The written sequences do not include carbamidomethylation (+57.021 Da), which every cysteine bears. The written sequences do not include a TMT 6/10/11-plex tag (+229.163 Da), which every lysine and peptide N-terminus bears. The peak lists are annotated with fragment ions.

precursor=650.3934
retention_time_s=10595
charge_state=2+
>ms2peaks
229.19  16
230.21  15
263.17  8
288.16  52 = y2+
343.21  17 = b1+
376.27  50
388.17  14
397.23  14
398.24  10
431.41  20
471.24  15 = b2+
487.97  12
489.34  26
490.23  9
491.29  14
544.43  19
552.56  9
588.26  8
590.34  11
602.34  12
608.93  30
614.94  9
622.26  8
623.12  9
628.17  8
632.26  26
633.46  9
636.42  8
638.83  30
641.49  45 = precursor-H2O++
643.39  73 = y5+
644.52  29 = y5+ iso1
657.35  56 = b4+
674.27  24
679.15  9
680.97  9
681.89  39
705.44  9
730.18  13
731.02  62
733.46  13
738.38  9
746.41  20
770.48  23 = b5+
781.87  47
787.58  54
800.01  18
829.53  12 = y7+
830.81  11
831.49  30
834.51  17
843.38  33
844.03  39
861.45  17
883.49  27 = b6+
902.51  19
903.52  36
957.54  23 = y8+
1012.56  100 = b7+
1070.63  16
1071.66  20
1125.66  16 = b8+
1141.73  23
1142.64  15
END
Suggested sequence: LQADLLELR
Probability: 99%
Close rivals: none found
Molecular formula: C55[13C]4H103N14[15N]O17
Theoretical neutral mass: 1298.7761 Da
Matched intensity: 33%
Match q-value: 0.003
Neutral mass: 1298.772 Da
Residues whose order the peaks leave open: A3-D4

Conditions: The specimen is from Rattus norvegicus. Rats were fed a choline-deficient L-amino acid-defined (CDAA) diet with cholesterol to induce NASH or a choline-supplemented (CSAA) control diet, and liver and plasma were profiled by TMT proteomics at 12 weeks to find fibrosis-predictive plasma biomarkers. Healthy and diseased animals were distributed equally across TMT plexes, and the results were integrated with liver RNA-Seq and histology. Experimental condition: strain: Han Wistar (RjHan:WI); time: 12 weeks on diet; diet: CDAA and CSAA animals mixed in one TMT plex. The proteins were cleaved with trypsin. MS instrument: Orbitrap Fusion Lumos | fragmentation: CID. Expect fragment mass errors of up to 0.5 m/z.